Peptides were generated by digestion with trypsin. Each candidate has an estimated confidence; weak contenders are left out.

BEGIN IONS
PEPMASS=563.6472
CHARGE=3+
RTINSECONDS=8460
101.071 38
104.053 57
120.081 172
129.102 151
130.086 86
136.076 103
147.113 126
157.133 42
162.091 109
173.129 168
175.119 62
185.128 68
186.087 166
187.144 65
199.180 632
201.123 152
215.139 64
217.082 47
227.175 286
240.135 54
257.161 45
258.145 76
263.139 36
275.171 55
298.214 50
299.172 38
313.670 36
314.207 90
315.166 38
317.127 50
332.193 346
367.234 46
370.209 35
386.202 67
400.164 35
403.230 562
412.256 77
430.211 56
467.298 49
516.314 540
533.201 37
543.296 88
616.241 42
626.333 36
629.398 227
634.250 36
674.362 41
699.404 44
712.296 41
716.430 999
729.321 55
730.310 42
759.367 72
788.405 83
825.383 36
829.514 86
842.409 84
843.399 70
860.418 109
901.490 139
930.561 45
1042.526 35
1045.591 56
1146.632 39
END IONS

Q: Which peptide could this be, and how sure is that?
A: LIANMTDTISLIAGQK (0.99)

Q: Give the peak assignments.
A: {"101.071": "imm Q", "104.053": "imm M", "129.102": "y1-H2O", "130.086": "y1-NH3", "147.113": "y1", "157.133": "internal IA-CO", "173.129": "internal IS-CO", "185.128": "internal IA", "186.087": "internal AN", "187.144": "internal TI-CO", "199.180": "a2", "201.123": "internal IS", "215.139": "internal TI", "217.082": "internal TD", "227.175": "b2", "257.161": "y2-H2O", "258.145": "y2-NH3", "275.171": "y2", "298.214": "b3", "299.172": "internal IAN", "314.207": "internal ISL", "315.166": "y3-NH3", "317.127": "internal ANM", "332.193": "y3", "370.209": "internal IAGQ", "386.202": "y4-NH3", "403.230": "y4", "412.256": "b4", "430.211": "internal IANM", "516.314": "y5", "543.296": "b5", "626.333": "b6-H2O", "629.398": "y6", "699.404": "y7-NH3", "716.430": "y7", "759.367": "b7", "829.514": "y8", "842.409": "b8-H2O", "843.399": "b8-NH3", "860.418": "b8", "930.561": "y9", "1042.526": "b10-H2O", "1045.591": "y10", "1146.632": "y11"}